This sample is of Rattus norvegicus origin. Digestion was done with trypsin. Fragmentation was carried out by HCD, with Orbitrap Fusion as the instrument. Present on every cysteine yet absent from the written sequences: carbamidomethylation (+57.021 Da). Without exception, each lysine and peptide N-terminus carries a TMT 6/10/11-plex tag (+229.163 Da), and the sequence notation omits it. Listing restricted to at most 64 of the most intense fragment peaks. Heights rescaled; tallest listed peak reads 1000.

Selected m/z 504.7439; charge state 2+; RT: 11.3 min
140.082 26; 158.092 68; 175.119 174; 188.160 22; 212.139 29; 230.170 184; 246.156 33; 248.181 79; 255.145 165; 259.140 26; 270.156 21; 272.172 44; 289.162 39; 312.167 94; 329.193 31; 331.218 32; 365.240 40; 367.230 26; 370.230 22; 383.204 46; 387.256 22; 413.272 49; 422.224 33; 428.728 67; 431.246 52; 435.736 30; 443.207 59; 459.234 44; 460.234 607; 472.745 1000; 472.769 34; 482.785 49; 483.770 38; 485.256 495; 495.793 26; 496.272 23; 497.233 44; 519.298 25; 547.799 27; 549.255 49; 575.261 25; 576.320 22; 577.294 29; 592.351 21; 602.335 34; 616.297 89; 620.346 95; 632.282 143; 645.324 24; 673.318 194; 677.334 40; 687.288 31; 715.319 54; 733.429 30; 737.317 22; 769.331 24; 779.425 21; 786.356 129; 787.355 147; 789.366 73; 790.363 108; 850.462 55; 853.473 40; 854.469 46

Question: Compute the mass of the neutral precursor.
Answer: From (m/z − 1.00728) × 2 we get 1007.473 Da.

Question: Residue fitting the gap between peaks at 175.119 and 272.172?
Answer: Gap 97.053: proline (P), residue mass 97.053.

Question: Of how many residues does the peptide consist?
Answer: It has 7 residues.

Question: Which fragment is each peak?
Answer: 175.119 y1 | 272.172 y2 | 329.193 y3 | 460.234 y4 | 575.261 y5 | 632.282 y6 | 549.255 b3 | 737.317 b5 | 158.092 y1-NH3 | 255.145 y2-NH3 | 312.167 y3-NH3 | 443.207 y4-NH3 | 370.230 b2-CH4SO | 485.256 b3-CH4SO | 616.297 b4-CH4SO | 673.318 b5-CH4SO | 472.745 parent-CH4SO++ | 230.170 intact tag

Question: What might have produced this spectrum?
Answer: M[Oxidation]GDMGPR - 99%

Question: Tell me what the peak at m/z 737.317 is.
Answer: m/z 737.317 is identified as b5, representing the first 5 residues (MGDMG), charge 1+.

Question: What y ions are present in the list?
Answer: y1, y2, y3, y4, y5 and y6.

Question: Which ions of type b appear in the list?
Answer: b3 and b5.